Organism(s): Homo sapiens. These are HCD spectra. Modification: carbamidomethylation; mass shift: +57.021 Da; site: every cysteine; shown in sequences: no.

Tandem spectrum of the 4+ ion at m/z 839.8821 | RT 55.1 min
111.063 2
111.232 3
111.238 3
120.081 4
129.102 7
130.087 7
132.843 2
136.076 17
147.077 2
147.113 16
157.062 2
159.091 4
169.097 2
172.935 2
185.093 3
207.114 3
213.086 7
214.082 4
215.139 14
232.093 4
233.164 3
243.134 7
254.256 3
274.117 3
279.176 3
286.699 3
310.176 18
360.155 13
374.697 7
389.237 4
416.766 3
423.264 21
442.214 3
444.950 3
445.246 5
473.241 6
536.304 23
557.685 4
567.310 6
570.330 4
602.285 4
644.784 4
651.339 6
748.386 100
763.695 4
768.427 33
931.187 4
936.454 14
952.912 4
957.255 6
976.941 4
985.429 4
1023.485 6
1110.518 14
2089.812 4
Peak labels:
m/z 147.11: y1 +K
m/z 389.24: y3 +LE
m/z 536.30: y4 +F
m/z 651.34: y5 +D
m/z 748.39: y6 +P
m/z 374.70: y6 2+
m/z 936.45: y8 +GM
m/z 1023.49: y9 +S
m/z 1110.52: y10 +S
m/z 129.10: y1-H2O
m/z 130.09: y1-NH3
m/z 185.09: int PD-CO
m/z 213.09: int PD
m/z 214.08: int SSG-H2O
m/z 215.14: int LE-CO
m/z 232.09: int SSG
m/z 243.13: int LE
m/z 274.12: int SW
m/z 360.16: int PDF
m/z 445.25: int TVFP
m/z 473.24: int PDFL
m/z 602.29: int PDFLE
m/z 120.08: immonium F
m/z 136.08: immonium Y
m/z 159.09: immonium W
Hits:
  YSDNPQTVFPRYCVSWM(+15.99)VSSGMPDFLEK, 0.90
Modified residues: oxidation on M17; Monoisotopic mass: 3355.4988 Da; Explained intensity: 65%; Stretches of unproven order: Y1-V18, G21-M22, L26-E27